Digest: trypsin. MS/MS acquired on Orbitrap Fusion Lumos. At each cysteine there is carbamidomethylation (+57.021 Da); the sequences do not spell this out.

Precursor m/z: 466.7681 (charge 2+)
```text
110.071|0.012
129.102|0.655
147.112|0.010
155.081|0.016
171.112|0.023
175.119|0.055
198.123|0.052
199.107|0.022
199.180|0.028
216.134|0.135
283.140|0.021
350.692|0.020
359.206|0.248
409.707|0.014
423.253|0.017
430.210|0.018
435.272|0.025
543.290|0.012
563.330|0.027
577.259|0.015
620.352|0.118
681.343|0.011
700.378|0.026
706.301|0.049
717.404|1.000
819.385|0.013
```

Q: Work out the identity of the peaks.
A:
175.119: y1
435.272: y3
563.330: y4
620.352: y5
717.404: y6
359.206: y6^2
423.253: y7^2
216.134: b2
700.378: y6-NH3
350.692: y6-NH3^2
198.123: b2-H2O
199.107: b2-NH3
155.081: internal PG
283.140: internal PGQ
430.210: internal PGQF
543.290: internal PGQFI

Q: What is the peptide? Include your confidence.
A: SKPGQFIR (99%)

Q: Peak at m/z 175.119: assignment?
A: The annotation at m/z 175.119 is y1, which stands for the last residue (R), charge 1+.